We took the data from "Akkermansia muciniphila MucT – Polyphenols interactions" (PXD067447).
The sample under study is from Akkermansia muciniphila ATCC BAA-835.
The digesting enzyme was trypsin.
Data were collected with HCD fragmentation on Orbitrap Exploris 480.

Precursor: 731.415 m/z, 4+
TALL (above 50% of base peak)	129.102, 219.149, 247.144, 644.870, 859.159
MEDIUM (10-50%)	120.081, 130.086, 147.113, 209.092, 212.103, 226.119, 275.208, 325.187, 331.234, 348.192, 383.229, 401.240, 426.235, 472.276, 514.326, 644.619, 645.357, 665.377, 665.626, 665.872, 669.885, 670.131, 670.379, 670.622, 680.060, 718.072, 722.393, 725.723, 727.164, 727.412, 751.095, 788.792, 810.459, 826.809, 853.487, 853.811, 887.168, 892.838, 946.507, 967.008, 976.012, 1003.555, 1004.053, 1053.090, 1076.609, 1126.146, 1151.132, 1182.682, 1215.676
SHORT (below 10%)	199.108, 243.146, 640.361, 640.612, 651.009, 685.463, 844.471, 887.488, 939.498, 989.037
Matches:
* FVTPNLVNGNQLPARPFRTDTPVLKK (confidence 90%)
PTMs: none
Molecular formula: C133H216N38O36
Calculated monoisotopic mass: 2921.6239 Da
Cleavages seen: 10 of 25
Precursor neutral mass: 2921.631 Da
Fragment assignments: 147.113 y1, 275.208 y2, 685.463 y6, 680.060 y18(3+), 1076.609 y19(2+), 718.072 y19(3+), 1126.146 y20(2+), 751.095 y20(3+), 1182.682 y21(2+), 788.792 y21(3+), 826.809 y22(3+), 859.159 y23(3+), 644.619 y23(4+), 892.838 y24(3+), 669.885 y24(4+), 247.144 b2, 348.192 b3, 129.102 y1-H2O, 130.086 y1-NH3, 219.149 a2, 727.164 p-NH3(4+), 199.108 TP internal, 212.103 PN internal, 325.187 PNL internal, 426.235 TPNL internal, 120.081 imm. F, 644.870 y23(4+) M+1, 670.131 y24(4+) M+1, 670.379 y24(4+) M+2, 727.412 p-NH3(4+) M+1